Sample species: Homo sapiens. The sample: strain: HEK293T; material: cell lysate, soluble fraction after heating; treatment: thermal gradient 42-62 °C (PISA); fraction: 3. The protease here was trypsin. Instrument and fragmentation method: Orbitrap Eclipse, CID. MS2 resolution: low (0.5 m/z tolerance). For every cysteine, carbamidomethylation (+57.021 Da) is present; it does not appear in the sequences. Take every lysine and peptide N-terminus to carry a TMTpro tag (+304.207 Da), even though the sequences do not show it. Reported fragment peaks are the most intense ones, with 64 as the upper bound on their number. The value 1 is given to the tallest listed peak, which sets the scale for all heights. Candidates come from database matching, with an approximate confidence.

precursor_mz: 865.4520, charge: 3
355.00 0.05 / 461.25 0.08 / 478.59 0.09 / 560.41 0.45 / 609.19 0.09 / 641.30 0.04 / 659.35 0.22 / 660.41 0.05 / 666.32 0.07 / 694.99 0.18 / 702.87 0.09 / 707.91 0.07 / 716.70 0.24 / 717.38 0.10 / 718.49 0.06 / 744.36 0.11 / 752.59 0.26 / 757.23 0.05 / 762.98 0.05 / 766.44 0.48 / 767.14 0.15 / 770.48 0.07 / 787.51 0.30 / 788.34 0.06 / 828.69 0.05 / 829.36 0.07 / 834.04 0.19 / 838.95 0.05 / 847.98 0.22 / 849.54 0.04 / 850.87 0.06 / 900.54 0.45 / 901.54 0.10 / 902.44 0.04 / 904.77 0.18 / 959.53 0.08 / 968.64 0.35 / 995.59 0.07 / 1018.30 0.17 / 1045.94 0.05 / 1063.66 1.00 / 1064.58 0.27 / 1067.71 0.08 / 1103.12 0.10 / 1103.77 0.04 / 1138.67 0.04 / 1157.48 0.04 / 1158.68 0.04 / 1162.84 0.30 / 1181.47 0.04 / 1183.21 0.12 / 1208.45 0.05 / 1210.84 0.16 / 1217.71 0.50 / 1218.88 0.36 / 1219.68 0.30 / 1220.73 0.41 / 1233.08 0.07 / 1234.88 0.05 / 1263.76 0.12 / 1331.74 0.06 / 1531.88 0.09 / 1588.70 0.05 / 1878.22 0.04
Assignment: RGPSGCSGGPNTVYLQVVAAGSR [0.99]
Modifications: only the fixed ones; Calculated mass: 2593.3356 Da; Precursor mass error: -0.5 ppm; Intensity explained: 67%; Backbone bonds with an ion: 11 of 22; Source protein: Zinc phosphodiesterase ELAC protein 2 (ELAC2, Q9BQ52); Protein positions: 46-68; Measured neutral mass: 2593.334 Da; Residues the ladder does not order: R1-P10, V18-A19, G21-S22
Peak identities:
m/z 560.41: y6
m/z 609.19: b10(2+)
m/z 659.35: y7
m/z 660.41: y7+i
m/z 666.32: b11(2+)
m/z 707.91: b12-H2O(2+)
m/z 716.70: b12(2+)
m/z 766.44: y15(2+) or b13(2+)
m/z 770.48: y8-NH3
m/z 787.51: y8
m/z 788.34: y8+i
m/z 847.98: b14(2+)
m/z 900.54: y9
m/z 904.77: b15(2+)
m/z 959.53: b16-H2O(2+)
m/z 968.64: b16(2+)
m/z 1018.30: b17(2+)
m/z 1063.66: y10
m/z 1064.58: y10+i
m/z 1067.71: y22(2+) or b18(2+)
m/z 1103.12: b19(2+)
m/z 1138.67: b20(2+)
m/z 1162.84: y11
m/z 1210.84: b22(2+)
m/z 1217.71: b10
m/z 1218.88: b10+i
m/z 1263.76: y12
m/z 1331.74: b11
m/z 1531.88: y15 or b13